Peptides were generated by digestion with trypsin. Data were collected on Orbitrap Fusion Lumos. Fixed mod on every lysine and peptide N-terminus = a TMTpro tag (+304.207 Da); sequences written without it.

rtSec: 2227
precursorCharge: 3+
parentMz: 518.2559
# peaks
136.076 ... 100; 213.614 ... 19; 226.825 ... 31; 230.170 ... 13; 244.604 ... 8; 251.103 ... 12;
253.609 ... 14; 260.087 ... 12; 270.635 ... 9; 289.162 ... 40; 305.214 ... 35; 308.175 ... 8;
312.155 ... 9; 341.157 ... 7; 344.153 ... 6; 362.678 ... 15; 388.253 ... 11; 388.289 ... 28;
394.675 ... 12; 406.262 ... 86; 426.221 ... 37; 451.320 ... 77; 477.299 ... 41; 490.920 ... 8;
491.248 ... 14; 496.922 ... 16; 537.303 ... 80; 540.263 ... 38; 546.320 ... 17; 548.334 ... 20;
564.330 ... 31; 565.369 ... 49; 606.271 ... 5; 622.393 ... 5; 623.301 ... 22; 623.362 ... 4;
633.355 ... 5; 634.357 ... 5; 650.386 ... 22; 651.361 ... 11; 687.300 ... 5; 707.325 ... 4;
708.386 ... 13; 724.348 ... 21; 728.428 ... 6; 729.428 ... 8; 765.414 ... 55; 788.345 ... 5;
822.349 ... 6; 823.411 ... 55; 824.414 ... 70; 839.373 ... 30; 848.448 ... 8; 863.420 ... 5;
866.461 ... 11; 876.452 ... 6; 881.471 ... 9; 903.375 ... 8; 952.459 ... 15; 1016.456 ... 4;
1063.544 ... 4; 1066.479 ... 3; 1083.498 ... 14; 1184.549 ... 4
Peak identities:
406.262 → b1
537.303 → b2
765.414 → b4
289.162 → y3
540.263 → y5
426.221 → y4
305.214 → intact tag
839.373 → y8-64
623.301 → y6-64
650.386 → b3
724.348 → y7-64
213.614 → y4^2
496.922 → parent-64^3
952.459 → y9-64
362.678 → y7-64^2
1083.498 → y10-64
394.675 → y7^2
866.461 → b5
312.155 → y6-64^2
270.635 → y5^2
848.448 → b5-18
903.375 → y8
344.153 → y6^2
788.345 → y7
687.300 → y6
622.393 → a3
1063.544 → b7-64
1016.456 → y9
Likeliest peptide: TMLDTM[Oxidation]NHGGR (very strong, 99%)
Mods: oxidation on M6; Mass error: +0.0 ppm; Matched intensity: 47%; Bond coverage: 8 of 10; Precursor neutral mass: 1551.746 Da; Order not shown by the fragments: G9-R11
Apparently also in the isolation window: TASSGDYNK, 3+, precursor 517.61. Ions: y1 451.320, b2 477.299, b3 564.330, b4 651.361, b5 708.386, y3 728.428, b6 823.411